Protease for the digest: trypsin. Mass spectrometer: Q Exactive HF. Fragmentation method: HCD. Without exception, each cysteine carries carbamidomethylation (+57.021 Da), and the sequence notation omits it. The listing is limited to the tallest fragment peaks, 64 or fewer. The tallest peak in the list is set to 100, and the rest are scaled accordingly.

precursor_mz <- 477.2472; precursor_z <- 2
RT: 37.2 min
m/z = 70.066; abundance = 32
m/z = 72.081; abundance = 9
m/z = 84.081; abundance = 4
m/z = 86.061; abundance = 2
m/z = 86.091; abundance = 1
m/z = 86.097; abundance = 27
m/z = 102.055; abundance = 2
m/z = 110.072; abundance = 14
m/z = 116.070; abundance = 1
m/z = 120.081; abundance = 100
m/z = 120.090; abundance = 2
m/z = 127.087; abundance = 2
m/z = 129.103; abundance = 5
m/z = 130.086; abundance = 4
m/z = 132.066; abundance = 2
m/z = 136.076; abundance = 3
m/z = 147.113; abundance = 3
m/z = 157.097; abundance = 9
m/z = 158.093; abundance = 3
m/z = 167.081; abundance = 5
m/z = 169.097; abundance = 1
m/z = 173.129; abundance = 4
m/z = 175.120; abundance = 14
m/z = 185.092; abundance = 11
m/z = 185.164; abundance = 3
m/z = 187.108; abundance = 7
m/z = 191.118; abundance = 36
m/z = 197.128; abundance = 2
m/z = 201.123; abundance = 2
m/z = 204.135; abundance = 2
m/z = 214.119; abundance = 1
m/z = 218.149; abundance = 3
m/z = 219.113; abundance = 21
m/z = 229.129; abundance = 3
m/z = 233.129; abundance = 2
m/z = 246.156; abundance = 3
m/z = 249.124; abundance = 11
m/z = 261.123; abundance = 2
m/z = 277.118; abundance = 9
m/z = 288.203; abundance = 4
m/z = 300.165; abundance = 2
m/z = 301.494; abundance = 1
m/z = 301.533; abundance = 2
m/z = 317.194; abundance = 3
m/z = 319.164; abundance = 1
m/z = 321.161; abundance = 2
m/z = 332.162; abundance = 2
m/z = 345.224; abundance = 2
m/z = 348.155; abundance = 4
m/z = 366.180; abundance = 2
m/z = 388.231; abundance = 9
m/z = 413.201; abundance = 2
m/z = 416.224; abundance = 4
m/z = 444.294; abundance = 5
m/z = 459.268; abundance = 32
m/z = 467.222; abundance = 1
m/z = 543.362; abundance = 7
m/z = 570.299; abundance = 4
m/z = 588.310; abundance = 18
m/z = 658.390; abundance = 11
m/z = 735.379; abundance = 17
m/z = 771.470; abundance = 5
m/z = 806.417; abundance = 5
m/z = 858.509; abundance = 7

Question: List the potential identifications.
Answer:
  FAFEAAAAR (confidence 99%)

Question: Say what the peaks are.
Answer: 120.081 is imm. F, 191.118 is a2, 459.268 is y5, 219.113 is b2, 588.310 is y6, 735.379 is y7, 175.120 is y1, 249.124 is internal FE-CO, 388.231 is y4, 277.118 is internal FE, 806.417 is y8, 570.299 is y6-H2O, 348.155 is internal AFE, 158.093 is y1-NH3, 317.194 is y3, 229.129 is y2-NH3, 246.156 is y2, 102.055 is imm. E, 300.165 is y3-NH3, 366.180 is b3, 214.119 is internal AAA

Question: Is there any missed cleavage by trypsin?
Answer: No missed sites.